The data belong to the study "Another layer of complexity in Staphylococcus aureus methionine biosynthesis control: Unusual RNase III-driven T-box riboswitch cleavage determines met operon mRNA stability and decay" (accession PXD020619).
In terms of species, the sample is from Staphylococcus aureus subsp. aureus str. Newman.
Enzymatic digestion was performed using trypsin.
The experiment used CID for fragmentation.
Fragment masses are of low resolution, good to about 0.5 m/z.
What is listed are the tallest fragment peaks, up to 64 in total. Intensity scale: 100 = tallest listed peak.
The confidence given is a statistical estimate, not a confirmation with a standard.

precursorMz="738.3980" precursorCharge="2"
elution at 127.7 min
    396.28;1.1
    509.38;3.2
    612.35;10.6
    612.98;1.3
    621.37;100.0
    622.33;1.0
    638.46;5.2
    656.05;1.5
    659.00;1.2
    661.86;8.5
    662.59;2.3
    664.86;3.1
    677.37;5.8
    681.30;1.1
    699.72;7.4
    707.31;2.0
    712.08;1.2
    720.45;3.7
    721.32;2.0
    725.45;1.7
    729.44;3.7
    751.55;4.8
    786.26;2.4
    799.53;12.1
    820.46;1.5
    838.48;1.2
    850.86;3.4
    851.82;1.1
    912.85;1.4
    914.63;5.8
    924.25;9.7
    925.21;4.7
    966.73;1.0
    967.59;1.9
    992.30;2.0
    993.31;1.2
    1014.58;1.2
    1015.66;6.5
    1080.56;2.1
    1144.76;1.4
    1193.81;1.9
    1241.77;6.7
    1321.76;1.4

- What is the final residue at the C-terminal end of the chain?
  The residue is lysine (K).

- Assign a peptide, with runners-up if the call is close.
  1. FSPETYLELLQK[Label:13C(6)15N(2)] [99%]

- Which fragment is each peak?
  621.37 y(10)^2+, 612.35 y(10)-H2O^2+, 1241.77 y(10), 1015.66 y(8), 914.63 y(7), 638.46 y(5), 751.55 y(6), 729.44 prec-H2O^2+, 509.38 y(4), 664.86 y(11)^2+, 1080.56 b(9), 707.31 b(6)-H2O, 820.46 b(7)-H2O, 1321.76 b(11), 838.48 b(7), 396.28 y(3)